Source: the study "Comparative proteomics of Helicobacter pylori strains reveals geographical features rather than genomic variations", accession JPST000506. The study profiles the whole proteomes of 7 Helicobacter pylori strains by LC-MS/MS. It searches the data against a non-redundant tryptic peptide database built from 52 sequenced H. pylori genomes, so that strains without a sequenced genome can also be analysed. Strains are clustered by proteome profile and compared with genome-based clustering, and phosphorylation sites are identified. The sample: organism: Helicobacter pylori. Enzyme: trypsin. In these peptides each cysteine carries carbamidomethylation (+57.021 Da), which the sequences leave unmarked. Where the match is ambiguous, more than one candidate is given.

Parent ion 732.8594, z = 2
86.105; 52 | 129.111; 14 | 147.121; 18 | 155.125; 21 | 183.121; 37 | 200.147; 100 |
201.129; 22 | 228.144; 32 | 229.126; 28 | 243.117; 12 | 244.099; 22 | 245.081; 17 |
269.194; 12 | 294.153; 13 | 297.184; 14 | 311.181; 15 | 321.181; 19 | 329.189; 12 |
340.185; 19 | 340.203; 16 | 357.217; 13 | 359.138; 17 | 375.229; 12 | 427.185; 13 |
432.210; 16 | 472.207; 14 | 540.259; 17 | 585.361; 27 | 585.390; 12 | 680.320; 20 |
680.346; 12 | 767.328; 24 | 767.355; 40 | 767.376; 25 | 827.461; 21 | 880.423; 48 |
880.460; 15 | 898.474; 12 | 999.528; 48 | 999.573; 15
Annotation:
y3: 321.181
y4-NH3: 432.210
b4: 472.207
y7: 680.320
y8: 767.355
y9: 880.423
Best match: LDENLLSSGSQSSK
Estimated probability: 0.90
Also possible: n/a
Calculated mass: 1463.7104 Da
Error: -4.2 ppm
Neutral mass: 1463.704 Da